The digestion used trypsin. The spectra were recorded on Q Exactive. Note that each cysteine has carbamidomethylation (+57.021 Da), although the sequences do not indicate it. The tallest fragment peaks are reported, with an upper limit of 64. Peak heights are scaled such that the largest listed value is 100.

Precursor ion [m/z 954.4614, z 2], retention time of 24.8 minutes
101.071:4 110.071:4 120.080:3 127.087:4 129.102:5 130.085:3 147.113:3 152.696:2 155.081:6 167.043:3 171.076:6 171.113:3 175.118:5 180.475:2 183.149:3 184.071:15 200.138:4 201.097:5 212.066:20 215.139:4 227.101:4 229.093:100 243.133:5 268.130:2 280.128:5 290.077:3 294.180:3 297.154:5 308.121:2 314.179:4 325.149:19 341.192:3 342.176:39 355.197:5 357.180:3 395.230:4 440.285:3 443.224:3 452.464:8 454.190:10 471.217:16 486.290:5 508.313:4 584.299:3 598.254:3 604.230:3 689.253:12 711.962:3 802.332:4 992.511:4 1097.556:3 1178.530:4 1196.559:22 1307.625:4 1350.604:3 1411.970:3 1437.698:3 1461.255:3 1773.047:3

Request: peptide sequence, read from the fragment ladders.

From precursor m/z 954.4614 and charge 2+, the neutral mass comes to 1906.908 Da.

y-ion ladder, read starting at the C-terminus, from H2O plus a proton (19.018):
y1 147.113: +128.095 = K
y2 294.180: +147.067 = F
y3 395.230: +101.050 = T
y4 508.313: +113.083 = L/I
y ion 1196.559: +688.246 = a gap, left open
y ion 1437.698: +241.139 = a gap (could be L/I + Q, in either order)
Taking the last y ion from MH+ leaves 470.22 = a gap, left open

The b ions, taken from the N-terminus, build up from a proton (1.007):
b2 229.093: +228.086 = a gap (could be M + P, or N + N, in either order)
b3 342.176: +113.083 = L/I
b4 471.217: +129.041 = E
b5 584.299: +113.082 = L/I

Joining the ladders at b 584.299 and y 1196.559: 128.06 = Q

Together the steps give <228.086>LELQ<688.246>LTFK, with each open stretch written as its mass. Any L could be I.

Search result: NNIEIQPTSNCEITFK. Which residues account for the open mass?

228.086: NN, 228.086 by calculation
688.246: PTSNC[+57.0215]E, 688.249 by calculation
Peptide mass: 1906.909 Da (calculated).

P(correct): 0.99
Explained peaks: 147.113 -> y1, 294.180 -> y2, 395.230 -> y3, 508.313 -> y4, 1196.559 -> y10, 1437.698 -> y12, 229.093 -> b2, 342.176 -> b3, 471.217 -> b4, 584.299 -> b5, 129.102 -> y1-H2O, 130.085 -> y1-NH3, 212.066 -> b2-NH3, 325.149 -> b3-NH3, 454.190 -> b4-NH3, 201.097 -> a2, 314.179 -> a3, 443.224 -> a4, 215.139 -> int(IT), 243.133 -> int(IE), 689.253 -> int(PTSNCE), 101.071 -> immonium Q, 120.080 -> immonium F